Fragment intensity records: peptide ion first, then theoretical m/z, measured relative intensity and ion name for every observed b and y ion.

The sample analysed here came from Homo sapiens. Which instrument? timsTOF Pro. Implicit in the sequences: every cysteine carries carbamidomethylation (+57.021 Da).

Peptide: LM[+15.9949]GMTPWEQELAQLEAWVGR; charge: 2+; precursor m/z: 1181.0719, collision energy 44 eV
517.288 64 (y4);
550.236 75 (b5);
717.368 100 (y6);
830.452 85 (y7);
833.368 77 (b7);
958.510 73 (y8);
1029.548 54 (y9);
1090.470 41 (b9);
1219.512 30 (b10);
1399.733 24 (y12)

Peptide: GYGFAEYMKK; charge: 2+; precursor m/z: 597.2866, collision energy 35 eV
275.208 72 (y2);
278.114 100 (b3);
406.248 51 (y3);
425.182 42 (b4);
569.312 32 (y4);
698.354 44 (y5);
769.391 98 (y6);
916.460 59 (y7);
919.365 22 (b8);
973.481 50 (y8)

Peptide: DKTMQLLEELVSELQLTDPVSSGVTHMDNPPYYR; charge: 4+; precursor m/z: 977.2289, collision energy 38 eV
601.310 65 (b10++);
695.351 100 (y5);
717.360 42 (b6);
758.882 59 (b13++);
809.394 44 (y6);
812.365 78 (y14++);
815.424 46 (b14++);
830.444 14 (b7);
879.453 44 (b15++);
910.425 57 (y16++);
935.995 68 (b16++);
967.939 73 (y17++);
1018.463 93 (y18++);
1075.005 65 (y19++);
1139.034 56 (y20++);
1195.576 75 (y21++);
1201.613 55 (b10);
1300.682 27 (b11);
1303.613 21 (y23++)

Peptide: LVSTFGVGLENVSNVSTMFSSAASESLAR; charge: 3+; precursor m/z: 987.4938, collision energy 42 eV
446.272 50 (y4);
733.384 100 (y7);
804.421 47 (y8);
891.453 50 (y9);
978.485 46 (y10);
1125.553 69 (y11)

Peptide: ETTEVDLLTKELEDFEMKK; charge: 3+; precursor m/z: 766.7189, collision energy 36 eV
268.149 17 (y4++);
406.248 35 (y3);
535.291 35 (y4);
560.256 32 (b5);
565.801 39 (b10++);
648.829 25 (y10++);
675.283 15 (b6);
682.359 31 (y5);
755.895 37 (y12++);
788.367 27 (b7);
797.386 27 (y6);
812.437 45 (y13++);
869.950 16 (y14++);
919.484 100 (y15++);
926.429 45 (y7);
984.006 28 (y16++);
1034.530 39 (y17++);
1039.513 18 (y8);
1076.522 11 (b18++);
1168.555 22 (y9);
1397.698 19 (y11);
1510.782 19 (y12)

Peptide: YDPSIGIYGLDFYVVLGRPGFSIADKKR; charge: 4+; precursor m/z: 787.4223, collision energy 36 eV
279.098 36 (b2);
376.150 58 (b3);
431.309 51 (y3);
559.819 76 (y10++);
576.266 17 (b5);
617.373 38 (y5);
633.288 32 (b6);
666.381 33 (y12++);
722.923 70 (y13++);
730.457 39 (y6);
746.372 16 (b7);
772.457 33 (y14++);
821.991 69 (y15++);
903.523 100 (y16++);
1034.571 55 (y18++);
1091.113 75 (y19++);
1119.623 67 (y20++);
1194.568 20 (b11);
1422.734 7 (b26++)

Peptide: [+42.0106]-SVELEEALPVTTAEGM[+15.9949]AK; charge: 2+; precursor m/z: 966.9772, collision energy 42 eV
229.118 36 (b2);
358.161 34 (b3);
365.185 40 (y3);
422.207 31 (y4);
471.245 85 (b4);
551.249 27 (y5);
600.288 72 (b5);
622.286 25 (y6);
723.334 20 (y7);
729.330 100 (b6);
800.367 82 (b7);
824.382 22 (y8);
913.451 19 (b8);
923.450 44 (y9);
1020.503 59 (y10);
1133.587 19 (y11);
1204.624 18 (y12);
1462.709 28 (y14)

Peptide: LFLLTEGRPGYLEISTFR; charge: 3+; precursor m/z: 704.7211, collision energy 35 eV
261.160 57 (b2);
322.187 59 (y2);
374.244 56 (b3);
623.351 53 (y5);
698.373 7 (y12++);
752.394 30 (y6);
762.894 34 (y13++);
813.418 100 (y14++);
869.960 62 (y15++);
926.502 14 (y16++);
930.541 22 (b8);
1000.036 50 (y17++);
1028.541 36 (y8);
1182.615 37 (y10)

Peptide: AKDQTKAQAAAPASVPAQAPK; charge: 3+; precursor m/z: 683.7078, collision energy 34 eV
315.203 61 (y3);
443.225 73 (b4);
471.754 77 (b9++);
483.274 85 (y10++);
507.272 42 (b10++);
542.791 100 (b11++);
544.273 7 (b5);
611.351 44 (y6);
670.352 85 (b14++);
710.420 48 (y7);
719.886 80 (b15++);
743.405 6 (b7);
797.452 37 (y8);
868.489 49 (y9);
871.463 90 (b8);
925.492 41 (y19++);
942.500 58 (b9);
965.541 42 (y10);
1013.537 30 (b10);
1036.579 65 (y11);
1084.575 44 (b11)

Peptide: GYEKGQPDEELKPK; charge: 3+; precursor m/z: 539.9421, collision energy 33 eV
244.166 100 (y2);
478.230 94 (b4);
485.345 63 (y4);
614.387 63 (y5);
663.310 61 (b6);
736.357 94 (b13++);
743.430 45 (y6);
955.509 47 (y8)

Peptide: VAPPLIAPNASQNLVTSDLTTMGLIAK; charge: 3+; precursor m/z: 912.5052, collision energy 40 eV
444.318 53 (y4);
478.302 88 (b5);
501.340 100 (y5);
591.386 53 (b6);
625.837 67 (y12++);
632.380 60 (y6);
662.424 52 (b7);
675.371 57 (y13++);
733.428 53 (y7);
834.475 29 (y8);
896.480 29 (y17++);
944.556 58 (b10);
947.559 52 (y9);
1037.546 22 (y20++);
1073.065 45 (y21++);
1149.618 9 (y11);
1250.666 49 (y12);
1349.734 18 (y13);
1386.774 52 (b14)